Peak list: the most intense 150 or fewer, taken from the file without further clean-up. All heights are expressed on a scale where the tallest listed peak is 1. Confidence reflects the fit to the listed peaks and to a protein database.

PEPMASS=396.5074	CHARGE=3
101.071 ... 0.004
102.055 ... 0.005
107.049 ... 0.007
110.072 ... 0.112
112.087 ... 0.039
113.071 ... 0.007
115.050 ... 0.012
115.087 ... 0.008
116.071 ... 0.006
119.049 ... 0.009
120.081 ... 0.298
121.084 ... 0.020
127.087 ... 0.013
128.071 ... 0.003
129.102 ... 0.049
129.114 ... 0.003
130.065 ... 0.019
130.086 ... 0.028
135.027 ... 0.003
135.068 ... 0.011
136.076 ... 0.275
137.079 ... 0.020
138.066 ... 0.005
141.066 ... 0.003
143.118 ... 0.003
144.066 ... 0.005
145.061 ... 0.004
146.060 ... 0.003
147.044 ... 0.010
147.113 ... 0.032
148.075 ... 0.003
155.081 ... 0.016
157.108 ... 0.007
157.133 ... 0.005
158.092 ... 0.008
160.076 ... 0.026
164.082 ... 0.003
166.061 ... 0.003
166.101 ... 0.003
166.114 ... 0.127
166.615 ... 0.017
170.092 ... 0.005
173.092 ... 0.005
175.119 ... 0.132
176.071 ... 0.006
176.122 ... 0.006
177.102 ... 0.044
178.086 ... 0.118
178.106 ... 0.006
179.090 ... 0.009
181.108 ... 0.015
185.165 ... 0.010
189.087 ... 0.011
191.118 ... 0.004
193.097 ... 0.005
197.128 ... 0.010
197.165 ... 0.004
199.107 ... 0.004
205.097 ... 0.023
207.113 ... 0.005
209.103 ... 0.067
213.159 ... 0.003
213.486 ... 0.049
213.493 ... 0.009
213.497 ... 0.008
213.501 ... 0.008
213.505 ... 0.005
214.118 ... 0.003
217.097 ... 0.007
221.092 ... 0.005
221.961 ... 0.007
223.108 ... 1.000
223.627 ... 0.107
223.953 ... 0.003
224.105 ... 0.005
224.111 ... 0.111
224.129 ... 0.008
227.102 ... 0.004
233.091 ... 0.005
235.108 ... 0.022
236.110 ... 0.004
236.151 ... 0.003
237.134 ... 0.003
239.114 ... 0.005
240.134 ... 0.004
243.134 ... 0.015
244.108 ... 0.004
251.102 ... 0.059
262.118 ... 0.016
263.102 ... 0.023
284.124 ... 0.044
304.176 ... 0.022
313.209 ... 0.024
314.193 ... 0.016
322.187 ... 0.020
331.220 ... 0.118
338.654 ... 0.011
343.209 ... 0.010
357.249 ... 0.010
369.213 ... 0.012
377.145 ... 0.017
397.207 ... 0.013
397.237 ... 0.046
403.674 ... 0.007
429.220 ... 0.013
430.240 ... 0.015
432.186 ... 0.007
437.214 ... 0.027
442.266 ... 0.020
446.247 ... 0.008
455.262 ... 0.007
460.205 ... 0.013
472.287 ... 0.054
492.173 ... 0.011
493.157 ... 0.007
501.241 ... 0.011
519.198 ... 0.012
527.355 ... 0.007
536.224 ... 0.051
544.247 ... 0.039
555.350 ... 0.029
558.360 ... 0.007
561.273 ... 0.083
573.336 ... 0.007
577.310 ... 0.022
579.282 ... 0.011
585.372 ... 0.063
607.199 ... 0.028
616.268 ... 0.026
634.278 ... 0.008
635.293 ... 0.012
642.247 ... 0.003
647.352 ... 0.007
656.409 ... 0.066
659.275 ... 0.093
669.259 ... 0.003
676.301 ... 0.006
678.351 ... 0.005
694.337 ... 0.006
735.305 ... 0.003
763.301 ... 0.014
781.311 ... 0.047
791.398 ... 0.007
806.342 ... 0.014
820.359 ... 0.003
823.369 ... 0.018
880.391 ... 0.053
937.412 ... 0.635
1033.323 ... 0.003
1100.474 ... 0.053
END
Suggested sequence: SYGGFDDDRR
Confidence: 99%
Modified residues: none
Share of listed intensity explained: 67%
Bonds covered: 9 of 9
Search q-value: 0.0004
Neutral mass: 1186.500 Da
Order taken from the database: none
Assignments:
  223.108 a2
  937.412 y8
  120.081 immonium F
  136.076 immonium Y
  175.119 y1
  166.114 y2 2+
  331.220 y2
  223.627 y3 2+
  659.275 y5-NH3
  561.273 y4
  251.102 b2
  880.391 y7
  1100.474 y9
  177.102 int(GF-CO)
  112.087 immonium R-NH3
  544.247 y4-NH3
  313.209 y2-H2O
  205.097 int(GF)
  263.102 int(FD)
  235.108 int(FD-CO)
  137.079 immonium Y iso1
  121.084 immonium F iso1
  823.369 y6
  377.145 int(GGFD)
  166.615 y2 2+ iso1
  314.193 y2-NH3
  262.118 int(GGF)
  806.342 y6-NH3
  429.220 y3-NH3
  460.205 y8-H2O 2+
  115.050 int(GG)
  338.654 y5 2+
  446.247 y3
  158.092 y1-NH3
  432.186 y7-NH3 2+
  157.108 y1-H2O
  403.674 y6-NH3 2+
  493.157 int(FDDD)
  176.122 y1 iso1
  676.301 y5
  178.106 int(GF-CO) iso1
  193.097 int(YG-CO)
  221.092 int(YG)
  233.091 b2-H2O
  236.110 int(FD-CO) iso1
  129.114 immonium R

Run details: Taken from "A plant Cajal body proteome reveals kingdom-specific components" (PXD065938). Taxonomy: Nicotiana benthamiana. The sample: material: leaf; extract: streptavidin-enriched biotinylated proteins; treatment: biotin labelling; method: Q Exactive HF, top7; pooled peak list. Cleavage enzyme: trypsin. Where isotope peaks gave a fragment's charge, it was converted to its singly charged m/z.